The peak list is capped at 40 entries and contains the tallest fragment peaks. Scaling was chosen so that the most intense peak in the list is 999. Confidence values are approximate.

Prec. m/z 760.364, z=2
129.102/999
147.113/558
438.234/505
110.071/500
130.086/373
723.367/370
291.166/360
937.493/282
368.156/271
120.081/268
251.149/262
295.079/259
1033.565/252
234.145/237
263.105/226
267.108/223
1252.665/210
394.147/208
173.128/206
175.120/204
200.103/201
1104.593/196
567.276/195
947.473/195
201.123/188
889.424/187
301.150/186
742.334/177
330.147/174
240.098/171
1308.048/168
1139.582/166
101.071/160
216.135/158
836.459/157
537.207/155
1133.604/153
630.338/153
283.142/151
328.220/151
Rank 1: QDSNHTIGVEFGSK as its M+1 isotope, probability 0.98
Modified residues: none; Molecular formula: C64H99N19O24; Share of listed intensity explained: 50%; Cleavages seen: 8 of 13; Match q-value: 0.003; Observed mass: 1518.713 Da (M+1 peak)
Fragment ions: 129.102 y1-H2O | 147.113 y1 | 438.234 y4 | 110.071 H immonium | 130.086 y1-NH3 | 723.367 y7 | 291.166 y3 | 937.493 y9 | 120.081 F immonium | 234.145 y2 | 567.276 y5 | 101.071 a1 | 216.135 y2-H2O | 836.459 y8

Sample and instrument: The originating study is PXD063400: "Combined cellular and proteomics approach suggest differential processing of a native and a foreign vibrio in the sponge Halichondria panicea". Proteolytic enzyme: trypsin. The spectra come from Q Exactive Plus, and fragmentation was by HCD.